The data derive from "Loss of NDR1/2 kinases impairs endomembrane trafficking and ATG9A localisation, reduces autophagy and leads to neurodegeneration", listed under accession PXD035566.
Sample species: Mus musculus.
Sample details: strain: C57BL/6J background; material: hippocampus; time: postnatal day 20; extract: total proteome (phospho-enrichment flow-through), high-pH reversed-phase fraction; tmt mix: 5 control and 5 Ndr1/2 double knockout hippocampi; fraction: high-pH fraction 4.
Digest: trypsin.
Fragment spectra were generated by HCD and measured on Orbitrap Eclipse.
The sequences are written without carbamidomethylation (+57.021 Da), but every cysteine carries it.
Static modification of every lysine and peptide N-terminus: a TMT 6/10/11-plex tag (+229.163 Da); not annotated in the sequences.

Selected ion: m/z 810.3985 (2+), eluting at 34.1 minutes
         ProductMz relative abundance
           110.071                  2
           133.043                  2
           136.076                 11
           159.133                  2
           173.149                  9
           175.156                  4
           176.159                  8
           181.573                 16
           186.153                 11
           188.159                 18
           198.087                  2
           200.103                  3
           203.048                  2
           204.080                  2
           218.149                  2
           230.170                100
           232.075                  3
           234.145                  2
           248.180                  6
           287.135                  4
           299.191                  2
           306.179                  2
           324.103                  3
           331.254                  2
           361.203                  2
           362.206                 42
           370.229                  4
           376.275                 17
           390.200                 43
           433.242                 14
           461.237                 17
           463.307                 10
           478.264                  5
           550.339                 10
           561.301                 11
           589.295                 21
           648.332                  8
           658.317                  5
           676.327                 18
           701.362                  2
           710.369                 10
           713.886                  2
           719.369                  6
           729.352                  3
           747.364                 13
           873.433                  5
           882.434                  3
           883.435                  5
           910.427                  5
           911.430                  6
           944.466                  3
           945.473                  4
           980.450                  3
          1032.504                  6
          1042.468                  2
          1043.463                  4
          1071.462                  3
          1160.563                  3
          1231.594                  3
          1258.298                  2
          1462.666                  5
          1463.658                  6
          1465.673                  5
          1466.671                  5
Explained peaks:
y1 376.275
y2 463.307
y3 550.339
y4 710.369
y5 873.433
y6 944.466
b1 390.200
b2 461.237
b3 589.295
b4 676.327
b5 747.364
b6 910.427
b4-H2O 658.317
b5-H2O 729.352
a1 362.206
a2 433.242
a3 561.301
a4 648.332
a5 719.369
a6 882.434
int. AQ 200.103
int. AQS 287.135
int. YC 324.103
imm. C(cam) 133.043
imm. Y 136.076
intact tag 230.170
y6 M+1 945.473
Rank 1: CAQSAYCSSK, 99%
PTMs: only the fixed ones
Precursor mass error: -1.5 ppm
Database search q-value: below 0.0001
Organism: Mus musculus
Precursor neutral mass: 1618.782 Da